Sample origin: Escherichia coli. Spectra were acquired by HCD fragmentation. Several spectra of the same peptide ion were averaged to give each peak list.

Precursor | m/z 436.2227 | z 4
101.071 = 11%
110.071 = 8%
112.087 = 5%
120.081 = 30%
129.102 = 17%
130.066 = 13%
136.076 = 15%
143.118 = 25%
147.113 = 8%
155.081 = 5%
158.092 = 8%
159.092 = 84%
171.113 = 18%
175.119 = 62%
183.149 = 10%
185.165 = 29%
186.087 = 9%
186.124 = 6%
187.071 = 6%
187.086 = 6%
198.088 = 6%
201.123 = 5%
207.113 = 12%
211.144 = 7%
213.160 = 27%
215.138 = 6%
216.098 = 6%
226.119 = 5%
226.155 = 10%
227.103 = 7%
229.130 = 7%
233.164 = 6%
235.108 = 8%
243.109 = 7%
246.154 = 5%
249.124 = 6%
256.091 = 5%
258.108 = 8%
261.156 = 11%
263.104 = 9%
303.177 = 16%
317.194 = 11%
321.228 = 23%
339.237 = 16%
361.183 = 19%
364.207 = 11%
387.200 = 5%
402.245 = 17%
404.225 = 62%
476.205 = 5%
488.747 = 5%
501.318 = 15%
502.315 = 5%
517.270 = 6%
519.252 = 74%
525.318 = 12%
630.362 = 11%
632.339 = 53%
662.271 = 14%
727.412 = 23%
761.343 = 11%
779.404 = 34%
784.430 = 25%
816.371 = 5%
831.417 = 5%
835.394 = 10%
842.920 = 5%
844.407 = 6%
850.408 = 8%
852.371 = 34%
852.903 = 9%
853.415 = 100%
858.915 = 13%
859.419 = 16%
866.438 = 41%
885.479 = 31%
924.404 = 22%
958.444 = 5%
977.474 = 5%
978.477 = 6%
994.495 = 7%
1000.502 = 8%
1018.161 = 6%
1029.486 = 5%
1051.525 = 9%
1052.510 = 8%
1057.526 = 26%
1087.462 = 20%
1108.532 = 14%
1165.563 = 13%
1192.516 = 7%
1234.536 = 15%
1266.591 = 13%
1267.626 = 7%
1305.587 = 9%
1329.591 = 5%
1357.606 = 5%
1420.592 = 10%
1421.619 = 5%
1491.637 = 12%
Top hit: KPLWC(+57.02)GDTGPEVVQR
Conf.: 0.99
Not ruled out: -
Formula: C76H120N22O23S
Calculated monoisotopic mass: 1740.8617 Da
From protein: GTP cyclohydrolase 1 type 2 homolog (ybgI, P0AFP6)
Position in protein: 153-167
Order not fixed by the main ion series: K1-P2
Fragment assignments: 101.071 -> imm Q, 112.087 -> imm R-NH3, 158.092 -> y1-NH3, 159.092 -> imm W, 175.119 -> y1, 226.155 -> b2, 303.177 -> y2, 321.228 -> b3-H2O, 339.237 -> b3, 364.207 -> y6(2+), 402.245 -> y3, 501.318 -> y4, 502.315 -> y4 iso1, 525.318 -> b4, 630.362 -> y5, 727.412 -> y6, 784.430 -> y7, 885.479 -> y8, 958.444 -> b8, 1000.502 -> y9, 1057.526 -> y10